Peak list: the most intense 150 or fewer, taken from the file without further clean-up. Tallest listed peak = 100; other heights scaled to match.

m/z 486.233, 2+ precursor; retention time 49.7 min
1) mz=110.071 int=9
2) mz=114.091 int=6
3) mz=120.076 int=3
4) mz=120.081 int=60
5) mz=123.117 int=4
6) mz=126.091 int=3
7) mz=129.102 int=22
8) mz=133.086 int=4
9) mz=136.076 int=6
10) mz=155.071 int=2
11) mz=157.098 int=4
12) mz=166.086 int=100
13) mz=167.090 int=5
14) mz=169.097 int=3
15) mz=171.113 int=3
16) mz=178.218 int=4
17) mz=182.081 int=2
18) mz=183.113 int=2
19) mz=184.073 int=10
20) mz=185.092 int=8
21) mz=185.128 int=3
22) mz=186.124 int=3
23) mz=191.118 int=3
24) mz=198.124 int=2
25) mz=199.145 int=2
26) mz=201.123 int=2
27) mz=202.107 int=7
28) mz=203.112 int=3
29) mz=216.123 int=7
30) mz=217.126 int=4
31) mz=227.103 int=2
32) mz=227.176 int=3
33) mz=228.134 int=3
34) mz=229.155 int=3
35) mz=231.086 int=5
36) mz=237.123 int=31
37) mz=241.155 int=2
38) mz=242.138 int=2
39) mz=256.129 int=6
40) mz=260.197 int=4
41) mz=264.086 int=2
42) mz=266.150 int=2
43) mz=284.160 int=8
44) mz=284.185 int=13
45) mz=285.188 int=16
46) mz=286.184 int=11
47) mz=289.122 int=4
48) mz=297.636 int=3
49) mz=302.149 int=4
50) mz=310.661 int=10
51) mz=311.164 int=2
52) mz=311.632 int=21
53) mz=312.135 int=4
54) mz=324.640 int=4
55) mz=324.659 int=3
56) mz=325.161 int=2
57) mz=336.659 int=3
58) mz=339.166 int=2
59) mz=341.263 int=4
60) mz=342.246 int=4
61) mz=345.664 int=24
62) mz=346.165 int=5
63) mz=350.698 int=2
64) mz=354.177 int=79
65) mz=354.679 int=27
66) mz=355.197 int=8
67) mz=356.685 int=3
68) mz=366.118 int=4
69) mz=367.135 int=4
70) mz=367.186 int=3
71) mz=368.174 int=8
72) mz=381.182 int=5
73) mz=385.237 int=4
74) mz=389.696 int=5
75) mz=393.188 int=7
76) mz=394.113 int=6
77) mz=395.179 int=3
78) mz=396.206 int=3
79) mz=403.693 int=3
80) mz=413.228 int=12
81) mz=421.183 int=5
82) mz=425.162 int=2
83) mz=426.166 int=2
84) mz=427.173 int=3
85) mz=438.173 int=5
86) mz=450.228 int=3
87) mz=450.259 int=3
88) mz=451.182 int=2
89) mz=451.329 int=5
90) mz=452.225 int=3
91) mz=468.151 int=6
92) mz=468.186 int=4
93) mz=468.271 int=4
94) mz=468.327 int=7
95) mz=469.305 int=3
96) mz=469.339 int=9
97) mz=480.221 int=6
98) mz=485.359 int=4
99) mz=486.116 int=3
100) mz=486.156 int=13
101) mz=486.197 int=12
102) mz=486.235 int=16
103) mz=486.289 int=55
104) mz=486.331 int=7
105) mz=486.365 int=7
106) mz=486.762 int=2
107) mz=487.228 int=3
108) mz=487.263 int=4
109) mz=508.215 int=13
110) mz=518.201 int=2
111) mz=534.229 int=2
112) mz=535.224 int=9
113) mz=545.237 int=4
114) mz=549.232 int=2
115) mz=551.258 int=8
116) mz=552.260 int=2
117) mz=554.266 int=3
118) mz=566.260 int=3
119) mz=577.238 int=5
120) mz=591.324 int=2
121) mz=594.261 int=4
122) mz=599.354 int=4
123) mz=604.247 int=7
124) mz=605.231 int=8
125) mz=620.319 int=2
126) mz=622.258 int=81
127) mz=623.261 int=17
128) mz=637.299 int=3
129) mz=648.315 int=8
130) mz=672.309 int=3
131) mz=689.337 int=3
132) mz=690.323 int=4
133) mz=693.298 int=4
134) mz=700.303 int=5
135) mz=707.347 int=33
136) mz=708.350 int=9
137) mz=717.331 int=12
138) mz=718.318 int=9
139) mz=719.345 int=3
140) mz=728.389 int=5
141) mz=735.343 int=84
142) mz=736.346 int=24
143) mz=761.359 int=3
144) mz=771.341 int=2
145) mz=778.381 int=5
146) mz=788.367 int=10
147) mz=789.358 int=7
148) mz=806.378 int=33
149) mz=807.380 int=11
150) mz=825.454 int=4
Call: SPAHDNIAF (confident)
Mods: none | Theoretical neutral mass: 970.4508 Da | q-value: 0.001 | Protein: Inositol 1,4,5-triphosphate receptor associated 2 (IRAG2, Q12912) | Location: 140-148 | Organism: Homo sapiens | Measured neutral mass: 970.451 Da | Order not fixed by the main ion series: S1-P2
Peaks accounted for: 166.086 (y1); 735.343 (b7); 622.258 (b6); 120.081 (Imm-F); 707.347 (a7); 806.378 (b8); 237.123 (y2); 736.346 (b7 isotope); 311.632 (b6²⁺); 623.261 (b6 isotope); 486.235 (precursor²⁺); 508.215 (b5); 717.331 (b7-H2O); 807.380 (b8 isotope); 788.367 (b8-H2O); 708.350 (a7 isotope); 110.071 (Imm-H); 718.318 (b7-NH3); 535.224 (internal PAHDN); 368.174 (b7²⁺); 648.315 (internal PAHDNI); 605.231 (b6-NH3); 185.092 (b2); 393.188 (b4); 789.358 (b8-NH3); 604.247 (b6-H2O); 480.221 (a5); 256.129 (b3); 421.183 (internal PAHD); 167.090 (y1 isotope); 778.381 (a8); 438.173 (internal AHDN); 594.261 (a6); 367.135 (internal HDN); 312.135 (b6²⁺ isotope); 157.098 (a2); 403.693 (b8²⁺); 395.179 (b8-NH3²⁺); 185.128 (internal IA); 169.097 (internal PA); 228.134 (a3)

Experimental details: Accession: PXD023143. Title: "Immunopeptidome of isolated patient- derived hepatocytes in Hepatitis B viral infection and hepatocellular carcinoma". The biological source of the sample is Homo sapiens. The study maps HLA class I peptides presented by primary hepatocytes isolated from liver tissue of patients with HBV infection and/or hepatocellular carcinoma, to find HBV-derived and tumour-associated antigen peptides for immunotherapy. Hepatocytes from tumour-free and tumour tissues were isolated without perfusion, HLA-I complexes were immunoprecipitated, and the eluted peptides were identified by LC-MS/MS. Sample details: extract: HLA-I bound peptides (immunoprecipitation). Peptides analyzed as is, no protease digest. Acquisition: HCD on Orbitrap Fusion Lumos.